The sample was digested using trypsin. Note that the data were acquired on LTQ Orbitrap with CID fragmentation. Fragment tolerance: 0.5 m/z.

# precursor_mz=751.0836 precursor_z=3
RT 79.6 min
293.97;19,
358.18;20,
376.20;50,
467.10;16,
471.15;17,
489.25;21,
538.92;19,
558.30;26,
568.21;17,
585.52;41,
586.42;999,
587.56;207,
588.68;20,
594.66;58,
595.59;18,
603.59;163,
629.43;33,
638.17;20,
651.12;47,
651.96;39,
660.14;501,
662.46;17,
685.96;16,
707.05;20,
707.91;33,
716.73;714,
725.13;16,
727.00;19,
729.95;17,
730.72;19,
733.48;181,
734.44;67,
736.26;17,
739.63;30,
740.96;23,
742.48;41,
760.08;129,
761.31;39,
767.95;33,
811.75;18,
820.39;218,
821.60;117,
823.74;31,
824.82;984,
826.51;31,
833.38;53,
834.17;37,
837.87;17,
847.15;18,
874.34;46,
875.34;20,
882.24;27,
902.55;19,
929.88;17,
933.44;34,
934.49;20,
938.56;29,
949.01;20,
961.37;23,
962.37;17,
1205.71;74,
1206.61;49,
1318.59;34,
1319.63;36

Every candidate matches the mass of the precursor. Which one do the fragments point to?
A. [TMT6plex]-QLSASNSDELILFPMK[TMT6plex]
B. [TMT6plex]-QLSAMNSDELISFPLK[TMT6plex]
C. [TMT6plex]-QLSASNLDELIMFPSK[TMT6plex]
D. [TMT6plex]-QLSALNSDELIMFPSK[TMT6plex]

B.

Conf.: very strong
Labelled peaks:
* 376.20 = y1
* 489.25 = y2
* 558.30 = b3
* 586.42 = y3
* 587.56 = y3+i
* 603.59 = b9^2
* 629.43 = b4
* 660.14 = b10^2
* 716.73 = b11^2
* 733.48 = y4
* 734.44 = y4+i
* 742.48 = b5-H2O
* 760.08 = b12^2
* 820.39 = y5
* 824.82 = b13-H2O^2
* 833.38 = b13^2
* 874.34 = b6
* 875.34 = b6+i
* 961.37 = b7
* 962.37 = b7+i
* 1318.59 = b10